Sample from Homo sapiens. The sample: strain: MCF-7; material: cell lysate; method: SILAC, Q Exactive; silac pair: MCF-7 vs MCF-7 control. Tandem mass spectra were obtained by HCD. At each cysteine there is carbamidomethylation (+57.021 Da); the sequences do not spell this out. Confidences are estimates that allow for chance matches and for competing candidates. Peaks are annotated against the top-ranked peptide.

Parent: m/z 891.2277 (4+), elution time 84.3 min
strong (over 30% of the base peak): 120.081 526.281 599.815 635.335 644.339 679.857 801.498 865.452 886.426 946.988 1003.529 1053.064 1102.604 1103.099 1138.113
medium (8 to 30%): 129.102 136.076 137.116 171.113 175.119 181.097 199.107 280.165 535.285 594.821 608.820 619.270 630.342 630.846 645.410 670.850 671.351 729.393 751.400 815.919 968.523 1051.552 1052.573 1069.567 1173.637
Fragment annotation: 175.119 [y1]; 645.410 [y5]; 801.498 [y7]; 1102.604 [y9]; 751.400 [y12++]; 815.919 [y13++]; 865.452 [y14++]; 946.988 [y15++]; 1003.529 [y16++]; 1053.064 [y17++]; 1138.113 [y19++]; 1173.637 [y20++]; 199.107 [b2]; 968.523 [b10]; 1069.567 [b11]; 535.285 [b11++]; 608.820 [b12++]; 644.339 [b13++]; 679.857 [b14++]; 729.393 [b15++]; 181.097 [b2-H2O]; 280.165 [b3-H2O]; 1051.552 [b11-H2O]; 526.281 [b11-H2O++]; 599.815 [b12-H2O++]; 635.335 [b13-H2O++]; 670.850 [b14-H2O++]; 671.351 [b14-NH3++]; 171.113 [a2]; 120.081 [immonium F]; 136.076 [immonium Y]
Best match: PTVPRGSTTATFAAVVLYVENERWDGVPFILR
Assignment confidence: firm, 99%
Could also be: nothing close
Elemental formula: C164H253N43O46; Monoisotopic mass: 3560.8780 Da; Bond coverage: 16 of 31; Source protein: Glucose-6-phosphate 1-dehydrogenase (G6PD, P11413); Stretches of unproven order: P1-T2, V3-A10, N21-R23, W24-D25, G26-V27, P28-L31